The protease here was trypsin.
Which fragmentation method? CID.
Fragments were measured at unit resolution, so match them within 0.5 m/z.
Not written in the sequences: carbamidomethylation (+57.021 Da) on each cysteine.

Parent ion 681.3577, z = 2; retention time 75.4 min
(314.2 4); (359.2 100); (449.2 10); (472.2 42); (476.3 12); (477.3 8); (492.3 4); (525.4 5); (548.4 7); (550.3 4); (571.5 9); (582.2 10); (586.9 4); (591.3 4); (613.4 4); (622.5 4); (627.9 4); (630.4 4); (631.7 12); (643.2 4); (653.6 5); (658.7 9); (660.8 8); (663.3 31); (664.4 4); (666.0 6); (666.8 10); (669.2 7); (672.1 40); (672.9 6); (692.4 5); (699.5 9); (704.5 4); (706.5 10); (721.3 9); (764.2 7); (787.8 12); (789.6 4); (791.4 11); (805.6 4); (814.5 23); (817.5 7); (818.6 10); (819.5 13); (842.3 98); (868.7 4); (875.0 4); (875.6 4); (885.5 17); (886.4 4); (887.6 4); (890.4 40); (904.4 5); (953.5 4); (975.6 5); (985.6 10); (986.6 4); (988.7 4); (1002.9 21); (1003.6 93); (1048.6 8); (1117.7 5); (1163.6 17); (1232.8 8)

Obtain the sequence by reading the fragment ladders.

The neutral mass is 1360.701 Da for the 2+ precursor at m/z 681.3577.

y ions in order from the C-terminus, measured from water plus a proton (19.018):
y? 359.2: +340.2 = a stretch that the mass alone does not identify
y? 472.2: +113.0 = L/I
y? 571.5: +99.3 = V
y? 699.5: +128.0 = K/Q
y? 814.5: +115.0 = D
y? 885.5: +71.0 = A
y? 1048.6: +163.1 = Y
y? 1163.6: +115.0 = D
Last y ion to MH+: 198.1 = maybe P + T, or V + V; order not shown

b ions, from the N-terminus, starting at a proton (1.007):
b? 314.2: +313.2 = a stretch that the mass alone does not identify
b? 477.3: +163.1 = Y
b? 548.4: +71.1 = A
b? 663.3: +114.9 = D
b? 791.4: +128.1 = K/Q
b? 890.4: +99.0 = V
b? 1003.6: +113.2 = L/I
How far from the last b ion to MH+ minus water? 340.1 = a stretch that the mass alone does not identify

From these steps alone: <gap 198.1>DYAD(K/Q)VL<gap 340.2>. L is written for L/I.

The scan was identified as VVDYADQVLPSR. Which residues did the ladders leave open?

VV accounts for the 198.1 gap (calc. 198.137).
PSR accounts for the 340.2 gap (calc. 340.186).
The peptide's calculated mass is 1360.699 Da.

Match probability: 0.99
Peak labels: [(314.2, "b_3"), (359.2, "y_3"), (449.2, "a_4"), (472.2, "y_4"), (477.3, "b_4"), (548.4, "b_5"), (571.5, "y_5"), (582.2, "y_10++"), (631.7, "y_11++"), (663.3, "b_6"), (664.4, "b_6 isotope"), (672.1, "prec-H2O++"), (699.5, "y_6"), (791.4, "b_7"), (814.5, "y_7"), (885.5, "y_8"), (886.4, "y_8 isotope"), (890.4, "b_8"), (975.6, "a_9"), (985.6, "b_9-H2O"), (1003.6, "b_9"), (1048.6, "y_9"), (1163.6, "y_10")]